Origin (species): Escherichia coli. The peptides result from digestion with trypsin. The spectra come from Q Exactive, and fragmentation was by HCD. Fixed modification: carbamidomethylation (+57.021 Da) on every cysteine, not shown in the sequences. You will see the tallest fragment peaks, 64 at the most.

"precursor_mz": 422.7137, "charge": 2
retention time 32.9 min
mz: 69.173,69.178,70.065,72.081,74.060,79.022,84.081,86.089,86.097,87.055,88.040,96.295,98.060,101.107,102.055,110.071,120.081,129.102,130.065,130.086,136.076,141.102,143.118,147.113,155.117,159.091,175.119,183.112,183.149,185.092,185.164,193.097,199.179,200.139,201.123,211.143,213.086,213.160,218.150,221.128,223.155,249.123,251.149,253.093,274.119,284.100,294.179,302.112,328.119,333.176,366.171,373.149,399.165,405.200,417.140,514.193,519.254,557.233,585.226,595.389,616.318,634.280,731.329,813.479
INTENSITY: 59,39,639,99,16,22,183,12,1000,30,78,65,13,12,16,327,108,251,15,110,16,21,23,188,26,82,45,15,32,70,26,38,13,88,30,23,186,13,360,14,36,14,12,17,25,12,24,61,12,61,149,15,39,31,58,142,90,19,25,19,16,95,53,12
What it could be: {"LPDWDAK": "99%"}
Modifications: none | Elemental formula: C39H57N9O12 | Monoisotopic mass: 843.4127 Da | Backbone bonds with an ion: 6 of 6 | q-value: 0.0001 | Protein: Energy-dependent translational throttle protein EttA (ettA, P0A9W4) | Measured neutral mass: 843.413 Da | Order not fixed by the main ion series: none
Fragment matches: 86.097 immonium L/I, 70.065 immonium P, 218.150 y2+, 129.102 y1-H2O+, 147.113 y1+, 213.086 internal-PD, 84.081 immonium K-NH3, 366.171 y6++, 514.193 internal-PDWD, 130.086 y1-NH3+, 634.280 y5+, 519.254 y4+, 200.139 y2-H2O+, 159.091 immonium W, 88.040 immonium D, 185.092 internal-PD-CO, 333.176 y3+, 302.112 internal-DW, 417.140 internal-DWD, 731.329 y6+, 399.165 internal-PDW, 183.149 a2+, 201.123 y2-NH3+, 274.119 internal-DW-CO, 585.226 internal-PDWDA, 211.143 b2+, 373.149 internal-WDA, 101.107 immonium K